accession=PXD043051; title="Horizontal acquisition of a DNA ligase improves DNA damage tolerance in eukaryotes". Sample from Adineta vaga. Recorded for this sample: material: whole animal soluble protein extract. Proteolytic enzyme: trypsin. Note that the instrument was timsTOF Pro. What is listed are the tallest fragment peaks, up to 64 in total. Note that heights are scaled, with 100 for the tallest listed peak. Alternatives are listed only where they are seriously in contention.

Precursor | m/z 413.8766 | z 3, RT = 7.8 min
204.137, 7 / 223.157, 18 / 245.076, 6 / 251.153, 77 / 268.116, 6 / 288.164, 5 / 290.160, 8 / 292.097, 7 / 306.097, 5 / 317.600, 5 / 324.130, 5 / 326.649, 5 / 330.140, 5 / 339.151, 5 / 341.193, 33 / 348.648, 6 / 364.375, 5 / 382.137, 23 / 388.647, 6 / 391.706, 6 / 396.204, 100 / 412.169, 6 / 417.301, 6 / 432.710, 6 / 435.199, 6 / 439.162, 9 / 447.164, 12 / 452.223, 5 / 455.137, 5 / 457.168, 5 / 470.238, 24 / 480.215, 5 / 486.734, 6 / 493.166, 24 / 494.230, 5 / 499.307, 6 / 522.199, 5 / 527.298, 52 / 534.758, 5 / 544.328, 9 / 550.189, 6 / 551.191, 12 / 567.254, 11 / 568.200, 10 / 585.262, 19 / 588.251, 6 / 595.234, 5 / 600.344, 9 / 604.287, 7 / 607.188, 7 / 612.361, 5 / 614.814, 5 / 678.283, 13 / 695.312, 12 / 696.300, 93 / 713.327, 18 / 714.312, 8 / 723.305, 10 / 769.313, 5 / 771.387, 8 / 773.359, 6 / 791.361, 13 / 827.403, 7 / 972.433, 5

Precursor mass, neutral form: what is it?
1238.608 Da, obtained as 3 × (m/z − 1.00728).

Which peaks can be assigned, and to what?
204.137 is y2 +GK, 341.193 is y3 +H, 470.238 is y4 +E, 585.262 is y5 +D, 713.327 is y6 +Q, 251.153 is b2 +HL, 527.298 is b4 +YL, 452.223 is y4-H2O, 567.254 is y5-H2O, 695.312 is y6-H2O, 696.300 is y6-NH3, 348.648 is y6-NH3^2, 972.433 is y8-NH3, 486.734 is y8-NH3^2, 396.204 is b3-H2O, 223.157 is a2, 499.307 is a4, 245.076 is int. DE, 324.130 is int. EHG, 382.137 is int. DEH, 439.162 is int. DEHG

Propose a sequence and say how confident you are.
1) HLYLQDEHGK 99%

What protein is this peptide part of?
Elongator complex protein 1 (EDS130_LOCUS13169, A0A815Q068, Adineta ricciae), residues 528 to 537 (shared; other genes: 7).

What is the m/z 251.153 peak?
m/z 251.153 corresponds to b2, i.e. the first 2 residues (HL), charge 1+.